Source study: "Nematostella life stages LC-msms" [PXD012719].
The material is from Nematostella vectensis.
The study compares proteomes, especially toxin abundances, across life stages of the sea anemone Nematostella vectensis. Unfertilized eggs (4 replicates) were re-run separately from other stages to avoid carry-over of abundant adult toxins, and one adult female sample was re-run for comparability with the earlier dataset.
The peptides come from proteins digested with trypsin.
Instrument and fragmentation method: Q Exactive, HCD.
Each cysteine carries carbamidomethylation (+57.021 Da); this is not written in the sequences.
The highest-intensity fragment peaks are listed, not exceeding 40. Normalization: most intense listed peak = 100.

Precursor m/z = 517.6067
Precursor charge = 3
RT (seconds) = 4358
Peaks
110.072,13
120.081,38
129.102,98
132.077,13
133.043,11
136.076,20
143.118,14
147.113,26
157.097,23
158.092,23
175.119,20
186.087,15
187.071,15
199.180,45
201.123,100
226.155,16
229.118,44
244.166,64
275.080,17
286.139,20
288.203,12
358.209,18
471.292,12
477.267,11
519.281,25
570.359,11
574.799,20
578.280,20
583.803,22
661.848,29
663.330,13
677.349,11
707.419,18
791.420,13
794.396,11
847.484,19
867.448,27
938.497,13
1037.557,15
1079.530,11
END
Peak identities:
| m/z | ion |
|---|---|
| 147.11 | y1 +K |
| 244.17 | y2 +P |
| 358.21 | y3 +N |
| 471.29 | y4 +L |
| 570.36 | y5 +V |
| 707.42 | y6 +H |
| 867.45 | y7 +C |
| 1037.56 | y9 +GI |
| 519.28 | y9²⁺ |
| 583.80 | y10²⁺ +E |
| 661.85 | y12²⁺ +GV |
| 229.12 | b2 +VE |
| 286.14 | b3 +G |
| 129.10 | y1-H2O |
| 226.16 | y2-H2O |
| 574.80 | y10-H2O²⁺ |
| 201.12 | a2 |
| 157.10 | int. GV |
| 187.07 | int. EG |
| 110.07 | immonium H |
| 133.04 | immonium C(cam) |
Match: VEGVEGICHVLNPK (0.99)
PTMs: only the fixed ones; Chemical formula: C67H111N19O21S; Share of listed intensity explained: 65%; Bond coverage: 11 of 13; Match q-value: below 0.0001; Protein's organism: Nematostella vectensis